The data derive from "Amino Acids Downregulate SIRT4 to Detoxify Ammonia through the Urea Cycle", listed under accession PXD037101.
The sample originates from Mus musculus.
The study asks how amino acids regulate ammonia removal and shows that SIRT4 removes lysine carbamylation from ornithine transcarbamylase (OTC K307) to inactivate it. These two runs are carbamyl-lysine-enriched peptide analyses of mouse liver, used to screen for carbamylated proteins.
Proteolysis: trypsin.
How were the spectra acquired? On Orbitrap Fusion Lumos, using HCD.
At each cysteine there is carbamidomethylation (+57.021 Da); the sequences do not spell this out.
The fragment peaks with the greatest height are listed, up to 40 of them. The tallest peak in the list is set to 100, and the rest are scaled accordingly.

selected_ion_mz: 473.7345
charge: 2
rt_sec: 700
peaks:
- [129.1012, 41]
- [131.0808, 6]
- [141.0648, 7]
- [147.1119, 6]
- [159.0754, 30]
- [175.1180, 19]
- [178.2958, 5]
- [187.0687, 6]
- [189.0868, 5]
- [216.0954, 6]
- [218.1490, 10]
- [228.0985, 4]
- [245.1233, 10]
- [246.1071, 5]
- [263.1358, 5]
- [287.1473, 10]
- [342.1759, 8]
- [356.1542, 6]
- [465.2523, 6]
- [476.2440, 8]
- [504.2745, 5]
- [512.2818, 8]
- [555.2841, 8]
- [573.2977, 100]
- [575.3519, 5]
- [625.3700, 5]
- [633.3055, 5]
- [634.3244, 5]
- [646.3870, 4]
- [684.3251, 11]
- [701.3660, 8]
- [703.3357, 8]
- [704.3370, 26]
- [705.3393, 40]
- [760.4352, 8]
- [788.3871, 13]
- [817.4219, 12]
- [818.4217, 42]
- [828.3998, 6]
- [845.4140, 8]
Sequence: TGSQPTAER
ID confidence: almost certain, 99%
PTMs: none
Intensity explained: 45%
From protein: 2-aminomuconic semialdehyde dehydrogenase (Aldh8a1, Q8BH00)
Location: 230-238
Precursor neutral mass: 945.454 Da
Order taken from the database: T6-E8
Ions assigned:
a2	131.0808
b2-H2O	141.0648
b2	159.0754
y1	175.1180
internal SQ	216.0954
b3-H2O	228.0985
b3	246.1071
y6-H2O^2	342.1759
b4-H2O	356.1542
y4	476.2440
y5-H2O	555.2841
y5	573.2977
y6-NH3	684.3251
y7	788.3871
y8	845.4140